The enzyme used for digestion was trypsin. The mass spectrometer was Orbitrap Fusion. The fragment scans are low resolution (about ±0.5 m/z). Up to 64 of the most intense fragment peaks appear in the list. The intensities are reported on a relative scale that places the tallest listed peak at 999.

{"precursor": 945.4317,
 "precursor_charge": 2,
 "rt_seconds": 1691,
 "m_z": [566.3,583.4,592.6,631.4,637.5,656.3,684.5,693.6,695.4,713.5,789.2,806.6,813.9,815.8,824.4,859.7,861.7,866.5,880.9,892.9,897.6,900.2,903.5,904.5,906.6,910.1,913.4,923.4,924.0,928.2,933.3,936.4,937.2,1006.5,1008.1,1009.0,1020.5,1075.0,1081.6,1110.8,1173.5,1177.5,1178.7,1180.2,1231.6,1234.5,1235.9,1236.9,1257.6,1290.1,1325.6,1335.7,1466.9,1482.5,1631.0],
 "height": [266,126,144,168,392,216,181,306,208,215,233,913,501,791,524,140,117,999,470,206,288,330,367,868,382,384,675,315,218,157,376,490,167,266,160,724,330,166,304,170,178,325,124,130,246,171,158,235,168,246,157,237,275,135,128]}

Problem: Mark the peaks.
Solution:
- 566.3: y5
- 637.5: y6 +A
- 866.5: y9 +GTA
- 1177.5: y12 +PLT
- 1234.5: y13 +G
- 1335.7: y14 +T
- 1482.5: y15 +M[+15.9949]
- 815.8: y16²⁺ +F
- 656.3: b5
- 713.5: b6 +G
- 923.4: b8 +PL
- 1081.6: b10 +TG
- 695.4: b6-H2O
- 1006.5: b9-H2O
- 936.4: parent-H2O²⁺
- 1178.7: y12 13C

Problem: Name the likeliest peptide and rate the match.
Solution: M[+15.9949]IFM[+15.9949]TGPLTGTAASC[+57.0215]SGR (0.99)

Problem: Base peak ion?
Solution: The peak at m/z 866.5 is the ion y9, which here means the last 9 residues (GTAASCSGR), charge 1+.

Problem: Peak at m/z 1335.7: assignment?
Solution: The identity of the m/z 1335.7 peak is y14: the last 14 residues (TGPLTGTAASCSGR), charge 1+.